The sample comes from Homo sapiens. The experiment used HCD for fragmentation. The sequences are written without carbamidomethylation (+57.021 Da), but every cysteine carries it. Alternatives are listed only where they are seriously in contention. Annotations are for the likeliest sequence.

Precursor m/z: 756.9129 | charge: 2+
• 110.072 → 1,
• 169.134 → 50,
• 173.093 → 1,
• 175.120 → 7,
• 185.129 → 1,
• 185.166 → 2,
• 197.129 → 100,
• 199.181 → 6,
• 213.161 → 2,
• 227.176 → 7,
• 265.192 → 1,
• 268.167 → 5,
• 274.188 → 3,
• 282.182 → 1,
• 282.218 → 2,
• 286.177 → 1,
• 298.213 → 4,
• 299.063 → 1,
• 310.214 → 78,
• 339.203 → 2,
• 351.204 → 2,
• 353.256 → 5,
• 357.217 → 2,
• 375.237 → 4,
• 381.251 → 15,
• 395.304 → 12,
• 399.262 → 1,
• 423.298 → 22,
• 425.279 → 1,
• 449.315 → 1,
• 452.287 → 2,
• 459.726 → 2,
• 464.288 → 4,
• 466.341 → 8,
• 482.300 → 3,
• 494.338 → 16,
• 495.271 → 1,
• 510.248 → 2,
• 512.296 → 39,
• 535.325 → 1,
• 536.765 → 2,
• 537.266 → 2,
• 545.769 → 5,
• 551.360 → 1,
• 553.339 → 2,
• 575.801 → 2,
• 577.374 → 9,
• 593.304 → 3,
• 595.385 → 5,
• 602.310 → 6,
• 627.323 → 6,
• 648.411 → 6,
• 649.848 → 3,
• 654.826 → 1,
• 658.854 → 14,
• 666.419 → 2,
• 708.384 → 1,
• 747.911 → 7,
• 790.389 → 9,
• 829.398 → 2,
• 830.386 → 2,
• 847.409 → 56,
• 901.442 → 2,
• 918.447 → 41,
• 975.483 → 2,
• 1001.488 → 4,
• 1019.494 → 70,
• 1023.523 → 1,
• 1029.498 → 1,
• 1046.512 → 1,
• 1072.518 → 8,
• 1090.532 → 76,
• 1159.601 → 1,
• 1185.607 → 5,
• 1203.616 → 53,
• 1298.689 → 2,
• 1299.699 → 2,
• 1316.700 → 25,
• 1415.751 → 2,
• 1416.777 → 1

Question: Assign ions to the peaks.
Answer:
mz,ion
175.120,y1 +R
274.188,y2 +V
375.237,y3 +T
512.296,y4 +H
627.323,y5 +D
790.389,y6 +Y
847.409,y7 +G
918.447,y8 +A
459.726,y8++
1019.494,y9 +T
510.248,y9++
1090.532,y10 +A
545.769,y10++
1203.616,y11 +L
602.310,y11++
1316.700,y12 +I
658.854,y12++
708.384,y13++ +V
197.129,b2 +PV
310.214,b3 +I
423.298,b4 +L
494.338,b5 +A
595.385,b6 +T
666.419,b7 +A
495.271,y4-NH3
829.398,y7-H2O
830.386,y7-NH3
1001.488,y9-H2O
1072.518,y10-H2O
536.765,y10-H2O++
1185.607,y11-H2O
593.304,y11-H2O++
1298.689,y12-H2O
649.848,y12-H2O++
577.374,b6-H2O
648.411,b7-H2O
169.134,a2
282.218,a3
395.304,a4
466.341,a5
747.911,p-H2O++
173.093,internal AT
185.129,internal LA
185.166,internal VI-CO
199.181,internal IL-CO
213.161,internal VI
227.176,internal IL
268.167,internal LAT-H2O
286.177,internal LAT
298.213,internal ILA
357.217,internal LATA
399.262,internal ILAT
110.072,Imm-H
537.266,y10-H2O++ isotope
1299.699,y12-H2O isotope

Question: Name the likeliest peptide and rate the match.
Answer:
#1 PVILATAGYDHTVR	0.99

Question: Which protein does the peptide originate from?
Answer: Target of rapamycin complex subunit LST8 (MLST8, Q9BVC4), residues 12 to 25.